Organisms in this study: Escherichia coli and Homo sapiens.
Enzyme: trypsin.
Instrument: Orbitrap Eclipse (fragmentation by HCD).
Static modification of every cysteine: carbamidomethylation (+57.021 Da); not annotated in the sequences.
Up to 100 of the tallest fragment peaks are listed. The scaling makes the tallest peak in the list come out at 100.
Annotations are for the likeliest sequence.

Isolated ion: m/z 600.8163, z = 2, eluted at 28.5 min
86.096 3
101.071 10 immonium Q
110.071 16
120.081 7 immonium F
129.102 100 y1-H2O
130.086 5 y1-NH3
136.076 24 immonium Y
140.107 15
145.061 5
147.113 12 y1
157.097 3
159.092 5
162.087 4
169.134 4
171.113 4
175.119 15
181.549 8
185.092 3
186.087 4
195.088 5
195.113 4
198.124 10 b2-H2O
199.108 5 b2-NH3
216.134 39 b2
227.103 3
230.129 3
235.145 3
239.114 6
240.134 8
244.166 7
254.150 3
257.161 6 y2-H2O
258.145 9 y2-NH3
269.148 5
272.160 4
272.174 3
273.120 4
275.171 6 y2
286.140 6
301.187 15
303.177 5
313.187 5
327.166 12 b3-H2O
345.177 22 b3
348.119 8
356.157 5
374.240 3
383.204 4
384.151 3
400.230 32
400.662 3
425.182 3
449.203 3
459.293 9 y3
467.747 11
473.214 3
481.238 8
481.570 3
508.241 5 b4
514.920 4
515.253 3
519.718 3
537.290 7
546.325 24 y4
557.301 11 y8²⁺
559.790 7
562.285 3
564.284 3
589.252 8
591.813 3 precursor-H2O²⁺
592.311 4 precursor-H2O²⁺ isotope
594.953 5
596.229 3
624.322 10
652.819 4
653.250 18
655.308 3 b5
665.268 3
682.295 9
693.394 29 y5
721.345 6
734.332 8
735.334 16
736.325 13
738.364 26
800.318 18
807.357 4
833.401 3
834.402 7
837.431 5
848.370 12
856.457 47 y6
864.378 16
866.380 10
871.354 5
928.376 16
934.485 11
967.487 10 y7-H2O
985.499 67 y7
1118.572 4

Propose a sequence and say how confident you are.
SKEYFSK(prop)QK (0.90)

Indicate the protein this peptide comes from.
Peroxiredoxin-1 (PRDX1, Q06830, Homo sapiens), residues 191 to 199.